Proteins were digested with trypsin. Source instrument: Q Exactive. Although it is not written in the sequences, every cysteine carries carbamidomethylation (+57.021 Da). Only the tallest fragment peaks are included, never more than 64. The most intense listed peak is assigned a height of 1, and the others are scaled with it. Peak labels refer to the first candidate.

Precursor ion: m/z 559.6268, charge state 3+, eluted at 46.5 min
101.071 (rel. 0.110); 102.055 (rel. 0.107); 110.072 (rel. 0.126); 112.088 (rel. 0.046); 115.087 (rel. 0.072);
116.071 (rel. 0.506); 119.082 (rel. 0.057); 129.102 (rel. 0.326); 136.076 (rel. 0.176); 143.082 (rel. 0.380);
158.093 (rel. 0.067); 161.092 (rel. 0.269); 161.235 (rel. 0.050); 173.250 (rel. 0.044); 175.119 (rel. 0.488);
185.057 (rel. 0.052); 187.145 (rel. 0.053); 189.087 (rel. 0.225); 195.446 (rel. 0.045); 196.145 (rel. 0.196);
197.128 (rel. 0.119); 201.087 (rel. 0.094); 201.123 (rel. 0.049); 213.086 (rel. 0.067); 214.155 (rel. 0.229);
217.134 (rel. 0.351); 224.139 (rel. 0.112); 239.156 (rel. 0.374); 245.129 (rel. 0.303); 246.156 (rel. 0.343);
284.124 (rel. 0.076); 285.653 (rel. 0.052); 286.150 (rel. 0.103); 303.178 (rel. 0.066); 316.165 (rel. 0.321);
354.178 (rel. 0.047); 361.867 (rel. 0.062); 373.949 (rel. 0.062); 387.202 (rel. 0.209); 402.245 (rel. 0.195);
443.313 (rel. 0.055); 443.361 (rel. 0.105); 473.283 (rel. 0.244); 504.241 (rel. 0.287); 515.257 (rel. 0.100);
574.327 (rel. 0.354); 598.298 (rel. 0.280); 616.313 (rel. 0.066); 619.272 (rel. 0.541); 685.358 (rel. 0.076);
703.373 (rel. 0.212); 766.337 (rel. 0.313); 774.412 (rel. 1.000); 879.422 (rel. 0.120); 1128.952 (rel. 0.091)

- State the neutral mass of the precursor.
  M = (m/z − 1.00728) × 3 = 1675.859 Da.

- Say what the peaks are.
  {"774.412": "y7", "175.119": "y1", "574.327": "y5", "316.165": "PFA internal", "504.241": "b5", "161.092": "a2", "473.283": "y4", "189.087": "b2", "703.373": "y6", "387.202": "PFAA internal", "402.245": "y3", "101.071": "immonium Q", "102.055": "immonium E", "286.150": "y2-17", "515.257": "PFAAQ internal", "685.358": "y6-18", "158.093": "y1-17", "303.178": "y2", "616.313": "PFAAQT internal", "112.088": "immonium R-17"}

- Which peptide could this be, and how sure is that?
  STPFAAQTVAETAVQR (0.99)

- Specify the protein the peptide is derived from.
  Small ribosomal subunit protein uS11 (rpsK, A0AA87NTY6, Treponema medium), residues 56 to 71.

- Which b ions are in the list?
  b2 and b5.